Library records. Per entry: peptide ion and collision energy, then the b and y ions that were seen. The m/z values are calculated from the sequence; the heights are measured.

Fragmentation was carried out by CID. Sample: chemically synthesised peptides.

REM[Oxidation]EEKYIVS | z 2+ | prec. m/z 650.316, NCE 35
205.118=30 <y(2)>; 286.151=30 <b(2)>; 318.202=15 <y(3)>; 410.187=45 <b(6)++>; 433.186=76 <b(3)>; 481.266=15 <y(4)>; 491.719=212 <b(7)++>; 548.261=772 <b(8)++>; 562.229=166 <b(4)>; 597.795=999 <b(9)++>
609.361=76 <y(5)>; 691.272=409 <b(5)>; 738.403=45 <y(6)>; 819.367=318 <b(6)>; 982.430=106 <b(7)>; 1095.514=61 <b(8)>

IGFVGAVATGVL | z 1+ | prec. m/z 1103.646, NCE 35
545.308=10 <b(6)>; 644.377=20 <b(7)>; 687.404=30 <y(8)>; 715.414=170 <b(8)>; 816.461=90 <b(9)>; 873.483=220 <b(10)>; 972.551=999 <b(11)>

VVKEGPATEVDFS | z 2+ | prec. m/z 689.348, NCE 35
199.144=31 <b(2)>; 253.118=281 <y(2)>; 327.239=109 <b(3)>; 341.200=47 <b(7)++>; 368.145=140 <y(3)>; 391.724=47 <b(8)++>; 456.282=265 <b(4)>; 467.214=109 <y(4)>; 505.779=125 <b(10)++>; 513.303=359 <b(5)>
563.293=500 <b(11)++>; 590.280=453 <y(11)++>; 596.256=359 <y(5)>; 610.356=94 <b(6)>; 636.827=749 <b(12)++>; 639.814=312 <y(12)++>; 681.393=234 <b(7)>; 697.304=47 <y(6)>; 768.341=47 <y(7)>; 782.441=671 <b(8)>
865.394=531 <y(8)>; 911.483=500 <b(9)>; 922.415=281 <y(9)>; 1010.552=999 <b(10)>; 1051.458=593 <y(10)>; 1125.579=968 <b(11)>; 1179.553=937 <y(11)>; 1272.647=16 <b(12)>

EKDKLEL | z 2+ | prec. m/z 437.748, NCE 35
372.200=999 <b(6)++>; 373.172=999 <b(3)>; 617.350=999 <y(5)>; 743.393=666 <b(6)>

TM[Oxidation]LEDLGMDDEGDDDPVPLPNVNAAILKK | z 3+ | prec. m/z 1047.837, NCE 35
362.174=30 <b(3)>; 379.250=30 <y(7)++>; 388.292=50 <y(3)>; 428.784=10 <y(8)++>; 485.806=40 <y(9)++>; 491.217=60 <b(4)>; 501.376=30 <y(4)>; 534.332=549 <y(10)++>; 572.413=50 <y(5)>; 590.874=10 <y(11)++>
606.244=80 <b(5)>; 639.401=999 <y(12)++>; 643.450=50 <y(6)>; 688.935=50 <y(13)++>; 719.328=60 <b(6)>; 737.461=240 <y(14)++>; 757.493=100 <y(7)>; 776.349=70 <b(7)>; 794.975=110 <y(15)++>; 852.488=130 <y(16)++>
856.561=100 <y(8)>; 907.390=160 <b(8)>; 910.002=80 <y(17)++>; 938.512=110 <y(18)++>; 970.604=130 <y(9)>; 1003.034=270 <y(19)++>; 1022.417=110 <b(9)>; 1060.547=100 <y(20)++>; 1067.657=420 <y(10)>; 1118.061=210 <y(21)++>
1137.444=60 <b(10)>; 1180.741=50 <y(11)>; 1183.581=220 <y(22)++>; 1212.092=879 <y(23)++>; 1266.486=80 <b(11)>; 1268.634=210 <y(24)++>; 1277.794=500 <y(12)>; 1323.508=80 <b(12)>; 1326.147=330 <y(25)++>; 1376.862=20 <y(13)>
1390.668=250 <y(26)++>; 1438.535=20 <b(13)>; 1447.210=729 <y(27)++>; 1473.915=70 <y(14)>; 1498.199=40 <b(28)++>; 1520.728=20 <y(28)++>; 1553.562=60 <b(14)>; 1588.942=20 <y(15)>; 1668.589=150 <b(15)>; 1703.969=20 <y(16)>
1818.996=10 <y(17)>; 1864.710=280 <b(17)>

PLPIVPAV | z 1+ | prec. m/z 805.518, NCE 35
286.176=80 <y(3)>; 308.197=30 <b(3)>; 385.245=30 <y(4)>; 421.281=180 <b(4)>; 520.349=999 <b(5)>; 595.381=310 <y(6)>; 617.402=30 <b(6)>; 688.439=300 <b(7)>

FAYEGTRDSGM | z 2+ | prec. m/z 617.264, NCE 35
207.080=60 <y(2)>; 219.113=180 <b(2)>; 283.124=10 <y(5)++>; 294.112=60 <y(3)>; 333.647=100 <y(6)++>; 362.158=20 <y(7)++>; 382.176=170 <b(3)>; 409.139=60 <y(4)>; 413.198=30 <b(7)++>; 426.679=30 <y(8)++>
470.712=100 <b(8)++>; 508.211=939 <y(9)++>; 511.219=250 <b(4)>; 514.228=110 <b(9)++>; 542.738=300 <b(10)++>; 543.730=190 <y(10)++>; 565.240=200 <y(5)>; 568.240=120 <b(5)>; 666.288=140 <y(6)>; 669.288=40 <b(6)>
723.309=999 <y(7)>; 825.389=200 <b(7)>; 852.352=430 <y(8)>; 940.416=160 <b(8)>; 1015.415=529 <y(9)>; 1027.448=140 <b(9)>; 1084.469=130 <b(10)>; 1086.452=60 <y(10)>

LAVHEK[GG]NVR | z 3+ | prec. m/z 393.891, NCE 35
185.128=80 <b(2)>; 315.688=10 <y(4)++>; 380.209=20 <y(5)++>; 388.230=30 <y(3)>; 448.738=90 <y(6)++>; 498.273=999 <y(7)++>; 533.791=579 <y(8)++>; 759.411=10 <y(5)>